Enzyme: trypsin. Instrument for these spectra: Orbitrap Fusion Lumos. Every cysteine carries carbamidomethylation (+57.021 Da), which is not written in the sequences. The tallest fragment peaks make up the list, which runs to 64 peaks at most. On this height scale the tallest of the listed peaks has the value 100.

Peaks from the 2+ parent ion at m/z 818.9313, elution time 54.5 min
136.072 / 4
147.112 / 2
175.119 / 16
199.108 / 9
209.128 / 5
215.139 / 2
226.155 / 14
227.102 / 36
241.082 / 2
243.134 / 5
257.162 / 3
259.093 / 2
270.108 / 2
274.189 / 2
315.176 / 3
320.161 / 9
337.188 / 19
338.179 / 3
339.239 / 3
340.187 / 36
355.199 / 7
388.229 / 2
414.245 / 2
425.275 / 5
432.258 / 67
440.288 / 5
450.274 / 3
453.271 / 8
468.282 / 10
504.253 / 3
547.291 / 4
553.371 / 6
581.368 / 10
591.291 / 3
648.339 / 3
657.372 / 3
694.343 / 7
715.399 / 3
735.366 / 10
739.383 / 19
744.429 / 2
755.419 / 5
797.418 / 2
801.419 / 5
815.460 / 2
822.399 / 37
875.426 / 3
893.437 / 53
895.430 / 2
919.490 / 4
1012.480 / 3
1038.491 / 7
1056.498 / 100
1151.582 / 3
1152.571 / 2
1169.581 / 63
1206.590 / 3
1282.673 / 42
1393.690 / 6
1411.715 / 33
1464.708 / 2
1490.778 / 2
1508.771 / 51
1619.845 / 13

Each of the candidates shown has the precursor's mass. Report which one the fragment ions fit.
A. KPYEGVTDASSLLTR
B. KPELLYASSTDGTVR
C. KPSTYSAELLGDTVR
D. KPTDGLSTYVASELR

Answer B: KPELLYASSTDGTVR. Tally of matched b and y ions: 4 for A, 19 for B, 7 for C and 4 for D.

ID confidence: 99%
Labelled peaks: 175.119 y1+, 274.189 y2+, 432.258 y4+, 547.291 y5+, 648.339 y6+, 735.366 y7+, 822.399 y8+, 893.437 y9+, 1056.498 y10+, 1169.581 y11+, 1282.673 y12+, 1411.715 y13+, 1508.771 y14+, 226.155 b2+, 355.199 b3+, 468.282 b4+, 581.368 b5+, 744.429 b6+, 815.460 b7+, 257.162 y2-NH3+, 414.245 y4-H2O+, 875.426 y9-H2O+, 1038.491 y10-H2O+, 1151.582 y11-H2O+, 1152.571 y11-NH3+, 1393.690 y13-H2O+, 1490.778 y14-H2O+, 209.128 b2-NH3+, 337.188 b3-H2O+, 450.274 b4-H2O+, 440.288 a4+, 553.371 a5+, 199.108 PE-CO internal, 215.139 EL-CO internal, 227.102 PE internal, 243.134 EL internal, 340.187 PEL internal, 453.271 PELL internal